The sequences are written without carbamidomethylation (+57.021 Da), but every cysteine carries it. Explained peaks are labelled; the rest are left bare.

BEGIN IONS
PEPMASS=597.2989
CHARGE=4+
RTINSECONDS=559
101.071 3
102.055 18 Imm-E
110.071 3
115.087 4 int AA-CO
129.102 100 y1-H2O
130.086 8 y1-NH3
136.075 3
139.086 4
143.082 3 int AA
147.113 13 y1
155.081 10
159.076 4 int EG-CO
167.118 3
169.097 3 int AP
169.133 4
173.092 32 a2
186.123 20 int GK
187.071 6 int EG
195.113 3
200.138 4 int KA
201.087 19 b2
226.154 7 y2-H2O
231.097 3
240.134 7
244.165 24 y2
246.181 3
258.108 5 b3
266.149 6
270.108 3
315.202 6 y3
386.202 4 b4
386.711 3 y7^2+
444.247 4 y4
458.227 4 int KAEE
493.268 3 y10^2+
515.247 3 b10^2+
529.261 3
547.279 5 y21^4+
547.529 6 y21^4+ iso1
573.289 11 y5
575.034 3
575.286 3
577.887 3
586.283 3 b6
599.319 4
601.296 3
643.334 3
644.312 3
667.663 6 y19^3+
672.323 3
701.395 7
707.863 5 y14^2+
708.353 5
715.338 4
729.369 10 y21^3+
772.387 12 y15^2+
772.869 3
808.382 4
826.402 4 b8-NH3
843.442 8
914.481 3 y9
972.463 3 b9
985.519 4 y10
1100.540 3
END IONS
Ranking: {"AEGKAEEKEGEKDAAAAKEEAPK": "99%"}
PTMs: none
Molecular formula: C99H164N28O40
Calculated mass: 2385.1660 Da
Matched intensity: 76%
Cleavages seen: 15 of 22
Source protein: Brain acid soluble protein 1 (BASP1, P80723)
Neutral mass: 2385.166 Da

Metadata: Sample from Homo sapiens. Recorded for this sample: run type: fraction series; material: post-mortem brain tissue; clinical group: dementia; fraction: ERLIC fraction 12. Note that fragmentation was by HCD.